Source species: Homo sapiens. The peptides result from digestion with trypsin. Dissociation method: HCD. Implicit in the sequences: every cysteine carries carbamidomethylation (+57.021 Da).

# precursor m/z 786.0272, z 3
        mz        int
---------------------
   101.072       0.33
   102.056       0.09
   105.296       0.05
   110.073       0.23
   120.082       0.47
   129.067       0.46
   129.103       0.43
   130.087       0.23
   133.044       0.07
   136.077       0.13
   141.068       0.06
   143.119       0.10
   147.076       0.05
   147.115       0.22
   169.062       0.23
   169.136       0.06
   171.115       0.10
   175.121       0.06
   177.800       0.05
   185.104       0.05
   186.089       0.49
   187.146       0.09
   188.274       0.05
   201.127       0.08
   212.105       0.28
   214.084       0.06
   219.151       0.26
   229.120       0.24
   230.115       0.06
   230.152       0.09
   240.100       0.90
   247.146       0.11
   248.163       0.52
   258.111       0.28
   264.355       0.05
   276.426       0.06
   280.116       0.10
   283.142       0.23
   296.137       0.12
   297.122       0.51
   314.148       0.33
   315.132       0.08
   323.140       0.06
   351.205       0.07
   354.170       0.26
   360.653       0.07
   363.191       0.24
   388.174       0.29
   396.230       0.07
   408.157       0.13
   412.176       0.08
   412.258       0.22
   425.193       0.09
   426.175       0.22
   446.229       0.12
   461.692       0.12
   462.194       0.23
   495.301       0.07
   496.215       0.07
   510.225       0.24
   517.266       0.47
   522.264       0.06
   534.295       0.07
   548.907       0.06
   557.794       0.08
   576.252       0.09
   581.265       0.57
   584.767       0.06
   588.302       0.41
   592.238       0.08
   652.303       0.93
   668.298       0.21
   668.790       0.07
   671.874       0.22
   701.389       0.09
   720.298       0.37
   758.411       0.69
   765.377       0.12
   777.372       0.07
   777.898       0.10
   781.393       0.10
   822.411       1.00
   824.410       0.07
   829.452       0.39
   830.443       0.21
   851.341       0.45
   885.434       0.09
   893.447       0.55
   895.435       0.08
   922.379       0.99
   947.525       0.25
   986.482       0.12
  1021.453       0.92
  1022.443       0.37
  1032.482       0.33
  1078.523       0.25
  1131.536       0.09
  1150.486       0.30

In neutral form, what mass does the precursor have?
2355.060 Da, where the mass equals 3 times (m/z − 1.00728).

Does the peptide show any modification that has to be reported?
Yes. Present: oxidation on M18.

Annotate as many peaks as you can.
imm(Q) 101.072
imm(E) 102.056
imm(H) 110.073
imm(F) 120.082
internal AG 129.067
y1-H2O 129.103
y1-NH3 130.087
a1 133.044
internal AV-CO 143.119
y1 147.115
internal AV 171.115
internal QG 186.089
internal VE-CO 201.127
internal VE 229.120
internal EQ-CO 230.115
y2-H2O 230.152
internal EQ-H2O 240.100
y2 248.163
internal EQ 258.111
a2 280.116
internal EQG-H2O 297.122
internal QGQ 314.148
internal EQG 315.132
b5++ 360.653
y3 363.191
b6++ 426.175
y4-CH4SO 446.229
b7++ 461.692
y4 510.225
y5-CH4SO 517.266
y5 581.265
y6-CH4SO 588.302
b4 592.238
y6 652.303
y7-CH4SO 701.389
b5 720.298
y8-CH4SO 758.411
y8 822.411
y9-CH4SO 829.452
b6 851.341
y9 893.447
b7 922.379
b8 1021.453
y11 1078.523
b9 1150.486

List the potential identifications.
CFFHQMAVEQGQAGLAAM(ox)DTK
Confidence in the match: 99%
Runners-up: none